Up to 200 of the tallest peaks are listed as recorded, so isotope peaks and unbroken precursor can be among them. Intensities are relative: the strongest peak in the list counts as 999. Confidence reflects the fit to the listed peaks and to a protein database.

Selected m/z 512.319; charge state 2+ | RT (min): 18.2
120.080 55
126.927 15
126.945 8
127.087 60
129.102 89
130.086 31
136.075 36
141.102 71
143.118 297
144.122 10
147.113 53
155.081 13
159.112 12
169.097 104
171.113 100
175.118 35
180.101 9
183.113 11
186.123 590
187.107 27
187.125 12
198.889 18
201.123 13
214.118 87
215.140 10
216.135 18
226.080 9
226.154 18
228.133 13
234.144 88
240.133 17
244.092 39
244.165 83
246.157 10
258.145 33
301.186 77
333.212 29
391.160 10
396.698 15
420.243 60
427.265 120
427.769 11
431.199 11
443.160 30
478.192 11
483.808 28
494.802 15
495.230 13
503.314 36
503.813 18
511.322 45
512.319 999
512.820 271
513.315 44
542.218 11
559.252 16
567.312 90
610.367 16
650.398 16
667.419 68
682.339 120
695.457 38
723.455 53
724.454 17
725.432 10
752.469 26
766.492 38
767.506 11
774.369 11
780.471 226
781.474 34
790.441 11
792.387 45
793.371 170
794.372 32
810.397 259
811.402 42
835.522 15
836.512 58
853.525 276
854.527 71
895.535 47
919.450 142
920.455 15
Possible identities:
#1 GLSVRPLGPK (99%)
Modifications: none | Share of listed intensity explained: 53% | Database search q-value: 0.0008 | Observed mass: 1022.623 Da
Peak annotations: 129.102 -> y1-H2O, 130.086 -> y1-NH3, 143.118 -> a2, 144.122 -> a2 iso1, 147.113 -> y1, 171.113 -> b2, 226.154 -> y2-H2O, 240.133 -> b3-H2O, 244.165 -> y2, 258.145 -> b3, 301.186 -> y3, 427.265 -> y8²⁺, 427.769 -> y8²⁺ iso1, 483.808 -> y9²⁺, 503.314 -> precursor-H2O²⁺, 503.813 -> precursor-H2O²⁺ iso1, 512.319 -> precursor²⁺, 512.820 -> precursor²⁺ iso1, 610.367 -> b6, 650.398 -> y6-NH3, 667.419 -> y6, 695.457 -> a7, 723.455 -> b7, 724.454 -> b7 iso1, 766.492 -> y7, 780.471 -> b8, 781.474 -> b8 iso1, 835.522 -> y8-H2O, 853.525 -> y8, 854.527 -> y8 iso1
Likely co-fragmented peptide: NVQDFSVSK [z=2] - 214.118 -> b2, 234.144 -> y2, 333.212 -> y3, 420.243 -> y4, 567.312 -> y5, 682.339 -> y6, 810.397 -> y7

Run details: Protease used: trypsin. Precursor fragmentation: HCD.